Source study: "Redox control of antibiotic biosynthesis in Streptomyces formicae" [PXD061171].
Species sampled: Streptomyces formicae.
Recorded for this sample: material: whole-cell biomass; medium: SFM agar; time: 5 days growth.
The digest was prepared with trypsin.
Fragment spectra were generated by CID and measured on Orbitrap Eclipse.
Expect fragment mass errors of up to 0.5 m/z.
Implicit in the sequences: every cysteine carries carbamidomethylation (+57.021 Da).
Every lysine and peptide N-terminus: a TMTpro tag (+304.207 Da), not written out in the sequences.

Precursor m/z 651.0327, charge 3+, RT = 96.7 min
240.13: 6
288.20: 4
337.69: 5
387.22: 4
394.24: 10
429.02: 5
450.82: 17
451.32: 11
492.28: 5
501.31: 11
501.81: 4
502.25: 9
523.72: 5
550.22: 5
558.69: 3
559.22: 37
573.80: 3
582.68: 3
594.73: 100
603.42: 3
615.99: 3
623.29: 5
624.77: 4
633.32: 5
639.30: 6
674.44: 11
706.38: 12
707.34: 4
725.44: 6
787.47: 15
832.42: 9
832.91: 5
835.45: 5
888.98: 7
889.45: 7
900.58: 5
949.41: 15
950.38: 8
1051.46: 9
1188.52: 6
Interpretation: GQLAILTDEGFDVLR (confidence 99%)
Modifications: only the fixed ones
Cleavages seen: 11 of 14
Organism: Streptomyces formicae
Precursor neutral mass: 1950.076 Da
Annotated peaks:
288.20	y2
387.22	y3
394.24	b5(2+)
450.82	b6(2+)
492.28	b7-H2O(2+)
501.31	b7(2+)
502.25	y4
559.22	b8(2+)
573.80	y10-H2O(2+)
582.68	y10(2+)
603.42	b3
623.29	b9(2+)
639.30	y11(2+)
674.44	b4
706.38	y6
707.34	y6 iso1
725.44	b11(2+)
787.47	b5
832.42	b13(2+)
835.45	y7
888.98	b14(2+)
900.58	b6
1051.46	y9